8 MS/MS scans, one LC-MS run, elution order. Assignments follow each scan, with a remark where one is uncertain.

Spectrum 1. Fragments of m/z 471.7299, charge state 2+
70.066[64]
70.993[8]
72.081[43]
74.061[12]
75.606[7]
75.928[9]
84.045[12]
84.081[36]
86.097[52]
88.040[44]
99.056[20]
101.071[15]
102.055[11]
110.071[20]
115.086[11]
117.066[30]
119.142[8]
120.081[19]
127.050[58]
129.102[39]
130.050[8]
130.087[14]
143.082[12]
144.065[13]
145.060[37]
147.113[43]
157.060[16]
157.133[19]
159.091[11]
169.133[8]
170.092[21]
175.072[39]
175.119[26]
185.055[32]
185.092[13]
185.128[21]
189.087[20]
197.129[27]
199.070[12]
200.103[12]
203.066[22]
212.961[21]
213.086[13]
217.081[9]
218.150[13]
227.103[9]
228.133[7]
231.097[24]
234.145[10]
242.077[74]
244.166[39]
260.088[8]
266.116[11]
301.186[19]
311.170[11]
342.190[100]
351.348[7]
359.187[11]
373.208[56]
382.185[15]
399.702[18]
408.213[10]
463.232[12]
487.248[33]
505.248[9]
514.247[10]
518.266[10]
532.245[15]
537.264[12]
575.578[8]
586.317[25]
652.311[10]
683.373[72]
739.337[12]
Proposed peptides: {"GSDPVNPEK": "95%"}
Theoretical neutral mass: 941.4454 Da; Share of listed intensity explained: 61%; Bond coverage: 6 of 8; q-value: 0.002; Species: Bos taurus
Peaks accounted for:
70.066	imm P
72.081	imm V
84.045	imm E-H2O
84.081	imm K-NH3
88.040	imm D
102.055	imm E
117.066	a2+
127.050	b2-H2O+
129.102	y1-H2O+
130.087	y1-NH3+
145.060	b2+
147.113	y1+
169.133	internal-PV-CO
175.072	internal-SD-CO
185.055	internal-SD-H2O
185.092	internal-DP-CO
197.129	internal-PV
203.066	internal-SD
213.086	internal-DP
227.103	internal-PE
242.077	b3-H2O+
260.088	b3+
311.170	internal-PVN
342.190	y6++
373.208	y3+
399.702	y7++
487.248	y4+
537.264	internal-PVNPE
586.317	y5+
683.373	y6+

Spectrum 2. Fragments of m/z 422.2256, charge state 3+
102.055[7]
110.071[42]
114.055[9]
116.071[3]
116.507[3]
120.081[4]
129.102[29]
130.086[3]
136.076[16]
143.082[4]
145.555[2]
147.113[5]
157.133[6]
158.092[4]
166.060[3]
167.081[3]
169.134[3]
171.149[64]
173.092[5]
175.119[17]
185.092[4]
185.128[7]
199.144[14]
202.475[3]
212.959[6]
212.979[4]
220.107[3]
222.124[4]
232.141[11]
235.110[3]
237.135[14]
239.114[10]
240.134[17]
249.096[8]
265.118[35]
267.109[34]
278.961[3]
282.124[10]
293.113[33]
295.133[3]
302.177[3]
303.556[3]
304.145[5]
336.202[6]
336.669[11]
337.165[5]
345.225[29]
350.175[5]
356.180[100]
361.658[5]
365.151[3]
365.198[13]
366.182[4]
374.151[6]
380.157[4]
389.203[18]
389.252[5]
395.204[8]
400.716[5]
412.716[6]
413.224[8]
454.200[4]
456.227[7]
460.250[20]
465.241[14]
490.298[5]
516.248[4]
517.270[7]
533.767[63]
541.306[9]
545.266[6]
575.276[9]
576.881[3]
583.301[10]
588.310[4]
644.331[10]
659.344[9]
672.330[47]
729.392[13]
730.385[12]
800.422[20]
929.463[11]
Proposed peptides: unidentified

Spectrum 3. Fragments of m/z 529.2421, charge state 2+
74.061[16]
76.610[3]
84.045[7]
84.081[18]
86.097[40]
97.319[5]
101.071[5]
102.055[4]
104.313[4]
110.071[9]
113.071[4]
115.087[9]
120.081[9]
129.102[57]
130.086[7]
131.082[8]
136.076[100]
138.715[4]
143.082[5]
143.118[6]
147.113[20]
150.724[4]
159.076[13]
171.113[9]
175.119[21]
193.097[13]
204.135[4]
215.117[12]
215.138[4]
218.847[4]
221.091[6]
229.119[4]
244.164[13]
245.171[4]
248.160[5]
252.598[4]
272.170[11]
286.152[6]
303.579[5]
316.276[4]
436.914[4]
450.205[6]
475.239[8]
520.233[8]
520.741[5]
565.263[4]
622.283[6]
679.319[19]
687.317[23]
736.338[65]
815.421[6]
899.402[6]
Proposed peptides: {"TGYGGGFNER": "75%", "none of these": "25%"}
Peaks accounted for:
74.061	a1+
84.045	imm E-H2O
102.055	imm E
120.081	imm F
131.082	a2+
136.076	imm Y
159.076	b2+
175.119	y1+
193.097	internal-GY-CO
221.091	internal-GY
286.152	y2-H2O+
450.205	y8++
520.233	precursor-H2O++
565.263	y4+
622.283	y5+
679.319	y6+
736.338	y7+
899.402	y8+

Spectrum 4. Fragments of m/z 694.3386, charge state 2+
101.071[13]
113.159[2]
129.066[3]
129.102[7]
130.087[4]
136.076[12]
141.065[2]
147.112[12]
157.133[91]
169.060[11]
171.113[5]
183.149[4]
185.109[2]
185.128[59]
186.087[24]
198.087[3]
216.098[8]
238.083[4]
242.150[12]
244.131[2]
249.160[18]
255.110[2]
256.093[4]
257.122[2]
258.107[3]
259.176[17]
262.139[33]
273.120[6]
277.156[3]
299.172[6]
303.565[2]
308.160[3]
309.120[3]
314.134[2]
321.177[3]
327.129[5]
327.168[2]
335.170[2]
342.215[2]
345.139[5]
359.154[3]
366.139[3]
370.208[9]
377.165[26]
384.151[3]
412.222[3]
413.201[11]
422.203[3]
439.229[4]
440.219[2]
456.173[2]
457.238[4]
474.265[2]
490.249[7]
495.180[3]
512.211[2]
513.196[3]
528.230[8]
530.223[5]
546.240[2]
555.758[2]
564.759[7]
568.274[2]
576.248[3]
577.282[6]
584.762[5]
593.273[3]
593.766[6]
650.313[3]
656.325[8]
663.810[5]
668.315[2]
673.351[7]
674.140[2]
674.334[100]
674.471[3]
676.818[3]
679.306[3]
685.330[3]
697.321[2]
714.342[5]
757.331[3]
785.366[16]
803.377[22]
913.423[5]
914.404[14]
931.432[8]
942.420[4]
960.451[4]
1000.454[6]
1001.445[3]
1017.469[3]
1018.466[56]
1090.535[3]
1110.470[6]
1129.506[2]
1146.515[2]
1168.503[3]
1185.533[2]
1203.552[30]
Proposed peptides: unassigned

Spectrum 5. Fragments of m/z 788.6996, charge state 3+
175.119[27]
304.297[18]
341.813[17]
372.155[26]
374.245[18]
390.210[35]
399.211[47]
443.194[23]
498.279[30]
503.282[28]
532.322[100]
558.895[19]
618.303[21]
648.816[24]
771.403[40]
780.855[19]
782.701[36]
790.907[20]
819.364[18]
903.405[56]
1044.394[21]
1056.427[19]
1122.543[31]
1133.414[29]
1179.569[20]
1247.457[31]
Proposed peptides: not identified

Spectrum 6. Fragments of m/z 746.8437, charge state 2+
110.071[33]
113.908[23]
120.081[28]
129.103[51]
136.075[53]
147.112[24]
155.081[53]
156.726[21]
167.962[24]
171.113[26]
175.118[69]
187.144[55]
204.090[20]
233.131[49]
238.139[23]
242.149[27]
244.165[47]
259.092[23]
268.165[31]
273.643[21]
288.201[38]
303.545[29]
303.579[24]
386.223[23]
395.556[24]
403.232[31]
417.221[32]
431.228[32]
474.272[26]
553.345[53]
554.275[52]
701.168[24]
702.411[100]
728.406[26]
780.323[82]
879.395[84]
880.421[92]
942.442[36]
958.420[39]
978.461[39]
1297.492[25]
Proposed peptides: no confident match

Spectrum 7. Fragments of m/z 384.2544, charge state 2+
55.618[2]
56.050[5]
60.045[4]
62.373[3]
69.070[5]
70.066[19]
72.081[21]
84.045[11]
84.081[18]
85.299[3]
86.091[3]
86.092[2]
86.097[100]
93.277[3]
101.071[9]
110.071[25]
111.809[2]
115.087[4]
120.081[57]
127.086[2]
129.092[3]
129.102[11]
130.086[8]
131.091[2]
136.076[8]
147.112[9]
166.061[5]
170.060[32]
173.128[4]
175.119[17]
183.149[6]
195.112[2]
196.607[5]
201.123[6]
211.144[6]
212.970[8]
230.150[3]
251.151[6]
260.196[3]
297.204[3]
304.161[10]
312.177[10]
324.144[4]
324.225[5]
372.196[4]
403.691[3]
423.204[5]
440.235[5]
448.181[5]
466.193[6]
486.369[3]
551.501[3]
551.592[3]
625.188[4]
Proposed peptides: unidentified

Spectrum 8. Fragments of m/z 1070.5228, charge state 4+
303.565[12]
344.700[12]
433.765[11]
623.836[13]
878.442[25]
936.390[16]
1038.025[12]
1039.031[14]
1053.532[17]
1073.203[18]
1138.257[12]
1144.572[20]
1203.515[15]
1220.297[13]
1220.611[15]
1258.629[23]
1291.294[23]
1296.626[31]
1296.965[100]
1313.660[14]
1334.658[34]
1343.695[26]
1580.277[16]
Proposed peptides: no confident match

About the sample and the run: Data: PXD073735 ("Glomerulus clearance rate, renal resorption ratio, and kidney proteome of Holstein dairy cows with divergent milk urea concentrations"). The sample was obtained from Bos taurus. Experimental condition: strain: German Holstein; material: kidney cortex and medulla; medium: total mixed ration, 15% crude protein. Proteolysis: trypsin. Instrument of acquisition: Q Exactive HF.